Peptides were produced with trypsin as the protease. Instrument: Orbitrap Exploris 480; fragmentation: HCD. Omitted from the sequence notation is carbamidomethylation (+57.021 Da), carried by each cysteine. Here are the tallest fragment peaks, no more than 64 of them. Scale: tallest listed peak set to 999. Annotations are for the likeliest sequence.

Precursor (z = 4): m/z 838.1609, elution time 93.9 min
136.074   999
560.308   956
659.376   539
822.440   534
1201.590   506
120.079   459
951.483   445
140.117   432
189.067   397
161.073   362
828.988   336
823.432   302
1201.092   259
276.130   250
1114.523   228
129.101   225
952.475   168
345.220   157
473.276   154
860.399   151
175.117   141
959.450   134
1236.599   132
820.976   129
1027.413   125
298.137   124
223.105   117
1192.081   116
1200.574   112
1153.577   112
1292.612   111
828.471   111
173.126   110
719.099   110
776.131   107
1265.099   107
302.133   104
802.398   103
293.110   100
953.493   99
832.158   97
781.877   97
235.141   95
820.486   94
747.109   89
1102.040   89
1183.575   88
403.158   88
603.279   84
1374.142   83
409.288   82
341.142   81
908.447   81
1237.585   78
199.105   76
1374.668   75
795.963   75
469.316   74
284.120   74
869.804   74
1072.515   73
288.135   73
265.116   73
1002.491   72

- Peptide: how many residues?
  The peptide is 31 residues long.

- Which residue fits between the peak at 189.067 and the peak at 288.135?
  The separation is 99.068, consistent with valine (V) at residue mass 99.068.

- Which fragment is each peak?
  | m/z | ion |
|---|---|
| 120.079 | immonium F |
| 136.074 | immonium Y |
| 161.073 | a2 |
| 175.117 | y1 |
| 189.067 | b2 |
| 199.105 | internal PT |
| 265.116 | internal YE-CO |
| 276.130 | internal FQ |
| 284.120 | internal VDS-H2O |
| 288.135 | b3 |
| 293.110 | internal YE |
| 302.133 | internal VDS |
| 345.220 | y3 |
| 403.158 | b4 |
| 473.276 | y4 |
| 560.308 | y5 |
| 603.279 | b6 |
| 659.376 | y6 |
| 822.440 | y7 |
| 860.399 | b8-H2O |
| 951.483 | y8 |
| 1002.491 | b20-NH3++ |
| 1102.040 | y20++ |
| 1114.523 | y9 |
| 1183.575 | y10-H2O |
| 1192.081 | y22-H2O++ |
| 1201.092 | y22++ |
| 1201.590 | y10 |
| 1236.599 | y23++ |
| 1374.142 | y25++ |

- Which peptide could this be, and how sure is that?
  GMVDSLFQAPTGTGTHHAVLQSYEYVSQGLR (very high)

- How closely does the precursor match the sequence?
  The calculated m/z is 838.1622, so the error is -1.6 ppm.

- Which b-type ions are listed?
  b2, b3, b4 and b6.